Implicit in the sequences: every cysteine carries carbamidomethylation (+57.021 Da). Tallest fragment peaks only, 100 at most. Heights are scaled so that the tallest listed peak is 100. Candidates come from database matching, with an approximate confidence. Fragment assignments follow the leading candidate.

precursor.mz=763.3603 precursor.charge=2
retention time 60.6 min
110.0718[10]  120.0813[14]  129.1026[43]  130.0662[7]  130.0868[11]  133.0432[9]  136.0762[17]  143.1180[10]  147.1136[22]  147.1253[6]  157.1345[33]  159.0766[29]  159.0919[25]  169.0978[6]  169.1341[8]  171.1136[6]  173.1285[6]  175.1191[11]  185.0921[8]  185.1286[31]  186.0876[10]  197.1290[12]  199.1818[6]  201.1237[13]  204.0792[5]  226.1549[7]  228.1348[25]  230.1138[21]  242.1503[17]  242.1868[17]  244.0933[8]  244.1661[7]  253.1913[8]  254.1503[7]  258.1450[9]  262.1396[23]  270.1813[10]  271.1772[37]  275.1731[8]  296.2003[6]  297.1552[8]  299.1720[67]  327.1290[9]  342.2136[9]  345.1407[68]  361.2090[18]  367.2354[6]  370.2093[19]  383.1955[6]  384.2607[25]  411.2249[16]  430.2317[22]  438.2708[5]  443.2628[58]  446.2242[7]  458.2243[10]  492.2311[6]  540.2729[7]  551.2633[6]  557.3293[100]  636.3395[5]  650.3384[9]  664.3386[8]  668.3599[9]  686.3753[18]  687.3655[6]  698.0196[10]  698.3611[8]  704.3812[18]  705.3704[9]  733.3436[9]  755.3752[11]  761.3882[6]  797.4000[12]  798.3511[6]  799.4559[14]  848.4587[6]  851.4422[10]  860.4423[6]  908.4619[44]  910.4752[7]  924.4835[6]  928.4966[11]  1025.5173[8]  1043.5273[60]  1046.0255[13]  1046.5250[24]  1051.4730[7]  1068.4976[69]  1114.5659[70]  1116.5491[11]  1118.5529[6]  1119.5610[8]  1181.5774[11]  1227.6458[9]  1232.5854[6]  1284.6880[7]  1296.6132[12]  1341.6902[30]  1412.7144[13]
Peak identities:
| m/z | ion |
|---|---|
| 147.1136 | y1 +K |
| 275.1731 | y2 +Q |
| 443.2628 | y4 +PA |
| 704.3812 | y6 +FN |
| 851.4422 | y7 +F |
| 908.4619 | y8 +G |
| 1068.4976 | y9 +C |
| 1181.5774 | y10 +I |
| 1296.6132 | y11 +D |
| 159.0766 | b2 +TG |
| 230.1138 | b3 +A |
| 345.1407 | b4 +D |
| 458.2243 | b5 +I |
| 129.1026 | y1-H2O |
| 130.0868 | y1-NH3 |
| 258.1450 | y2-NH3 |
| 540.2729 | y5-NH3 |
| 446.2242 | y8-NH3 2+ |
| 1051.4730 | y9-NH3 |
| 327.1290 | b4-H2O |
| 430.2317 | a5 |
| 244.0933 | GAD internal |
| 297.1552 | PAQ internal |
| 120.0813 | imm. F |
| 133.0432 | imm. C(cam) |
Ranked matches: {"TGADICGFFNPAQK": "high"}
Elemental formula: C67H100N18O21S | Error: +1.9 ppm | Intensity explained: 32% | Organism: Danio rerio | Termini: one end was not made by the enzyme

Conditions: The sample under study is from Danio rerio. Sample conditions: material: gastrointestinal tract. The peptides come from proteins digested with trypsin. For these measurements the instrument was Q Exactive HF and fragmentation was done by HCD.